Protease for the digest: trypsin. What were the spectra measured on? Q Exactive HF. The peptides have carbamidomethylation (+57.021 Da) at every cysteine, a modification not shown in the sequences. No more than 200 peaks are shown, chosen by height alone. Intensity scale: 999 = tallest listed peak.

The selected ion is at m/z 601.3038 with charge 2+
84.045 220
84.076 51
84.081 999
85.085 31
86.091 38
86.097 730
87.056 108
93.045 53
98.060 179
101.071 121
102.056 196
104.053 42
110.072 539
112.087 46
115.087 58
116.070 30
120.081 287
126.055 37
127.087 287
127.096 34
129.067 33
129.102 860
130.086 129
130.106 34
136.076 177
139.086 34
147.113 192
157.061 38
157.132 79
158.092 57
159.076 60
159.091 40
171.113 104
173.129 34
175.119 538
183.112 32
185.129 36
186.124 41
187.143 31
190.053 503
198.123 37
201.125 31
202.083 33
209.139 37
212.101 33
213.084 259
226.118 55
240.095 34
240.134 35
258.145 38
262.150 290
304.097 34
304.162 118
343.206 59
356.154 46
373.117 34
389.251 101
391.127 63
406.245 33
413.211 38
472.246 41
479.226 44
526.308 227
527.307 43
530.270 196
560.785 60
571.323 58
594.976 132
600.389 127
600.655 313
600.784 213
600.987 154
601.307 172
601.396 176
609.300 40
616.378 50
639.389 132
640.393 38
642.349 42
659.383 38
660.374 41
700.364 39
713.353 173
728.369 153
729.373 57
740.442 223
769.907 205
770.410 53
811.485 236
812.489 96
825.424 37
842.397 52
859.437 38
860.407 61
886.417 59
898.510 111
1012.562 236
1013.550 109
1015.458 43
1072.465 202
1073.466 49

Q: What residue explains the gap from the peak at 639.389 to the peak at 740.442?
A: With a residue mass of 101.048, threonine (T) matches the gap of 101.053.

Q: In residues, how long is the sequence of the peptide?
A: Peptide length = 10 residues.

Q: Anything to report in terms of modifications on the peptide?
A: Yes, as follows: acetylation on the N-terminus and oxidation on M1.

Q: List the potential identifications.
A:
1) (+42.01)-M(+15.99)NSATIHTLR 99%

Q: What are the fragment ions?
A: 175.119: y(1) +R, 389.251: y(3) +TL, 526.308: y(4) +H, 639.389: y(5) +I, 740.442: y(6) +T, 811.485: y(7) +A, 406.245: y(7)(2+), 898.510: y(8) +S, 1012.562: y(9) +N, 190.053: b(1) +(+42.01)-M(+15.99), 304.097: b(2) +N, 391.127: b(3) +S, 158.092: y(1)-NH3, 373.117: b(3)-H2O, 601.307: precursor(2+), 86.097: imm L/I, 87.056: imm N, 104.053: imm M, 110.072: imm H, 112.087: imm R-NH3, 527.307: y(4)+i, 640.393: y(5)+i, 812.489: y(7)+i

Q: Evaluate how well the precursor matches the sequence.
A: The calculated m/z comes out at 601.3033, for an error of +0.8 ppm.

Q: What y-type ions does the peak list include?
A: y1, y3, y4, y5, y6, y7, y8 and y9.